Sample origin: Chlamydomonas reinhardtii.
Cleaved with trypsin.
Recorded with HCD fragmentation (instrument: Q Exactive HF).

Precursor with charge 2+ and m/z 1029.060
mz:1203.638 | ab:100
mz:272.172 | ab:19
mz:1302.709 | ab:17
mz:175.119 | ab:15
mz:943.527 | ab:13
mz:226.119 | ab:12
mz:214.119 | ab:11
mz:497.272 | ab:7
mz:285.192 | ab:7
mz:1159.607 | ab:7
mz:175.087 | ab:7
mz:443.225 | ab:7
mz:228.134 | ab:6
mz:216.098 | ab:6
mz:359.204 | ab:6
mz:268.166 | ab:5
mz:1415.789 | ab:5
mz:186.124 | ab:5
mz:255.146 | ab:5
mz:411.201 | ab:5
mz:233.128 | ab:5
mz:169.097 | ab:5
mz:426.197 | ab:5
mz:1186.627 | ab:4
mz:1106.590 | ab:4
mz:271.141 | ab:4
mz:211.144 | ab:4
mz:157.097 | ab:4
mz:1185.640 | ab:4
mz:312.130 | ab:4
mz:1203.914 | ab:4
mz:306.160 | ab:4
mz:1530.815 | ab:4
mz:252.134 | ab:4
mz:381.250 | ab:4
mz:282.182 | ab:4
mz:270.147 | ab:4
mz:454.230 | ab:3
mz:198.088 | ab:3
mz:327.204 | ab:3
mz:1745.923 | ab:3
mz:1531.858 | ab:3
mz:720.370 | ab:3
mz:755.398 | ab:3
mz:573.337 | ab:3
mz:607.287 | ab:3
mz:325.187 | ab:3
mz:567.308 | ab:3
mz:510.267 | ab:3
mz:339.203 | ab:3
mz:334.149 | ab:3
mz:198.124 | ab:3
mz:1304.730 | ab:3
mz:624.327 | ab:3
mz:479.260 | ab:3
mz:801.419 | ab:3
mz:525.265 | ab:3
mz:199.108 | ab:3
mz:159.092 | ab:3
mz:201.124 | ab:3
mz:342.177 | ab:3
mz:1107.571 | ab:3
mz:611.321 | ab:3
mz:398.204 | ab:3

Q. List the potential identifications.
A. VGGVGGTNLVPYPTATTISPR - confident, 99%

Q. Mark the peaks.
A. 175.119 y1, 272.172 y2, 359.204 y3, 573.337 y5, 943.527 y9, 1106.590 y10, 1203.638 y11, 1302.709 y12, 1415.789 y13, 157.097 b2, 214.119 b3, 755.398 b9, 255.146 y2-NH3, 342.177 y3-NH3, 510.267 b7-H2O, 186.124 a3, 198.088 int TN-H2O, 199.108 int PT, 201.124 int IS, 216.098 int TN, 228.134 int NL, 252.134 int PTA-H2O, 270.147 int PTA, 271.141 int GGVG, 327.204 int NLV

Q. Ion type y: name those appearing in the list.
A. y1, y2, y3, y5, y9, y10, y11, y12 and y13.

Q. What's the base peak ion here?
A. m/z 1203.638 corresponds to y11, i.e. the last 11 residues (PYPTATTISPR), charge 1+.

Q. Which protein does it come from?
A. Uncharacterized protein (CHLRE_09g392867v5, A0A2K3DCH9), residues 3526 to 3546 (shared; other genes: 1).

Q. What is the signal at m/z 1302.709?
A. You are looking at y12 at m/z 1302.709, which corresponds to the last 12 residues (VPYPTATTISPR), charge 1+.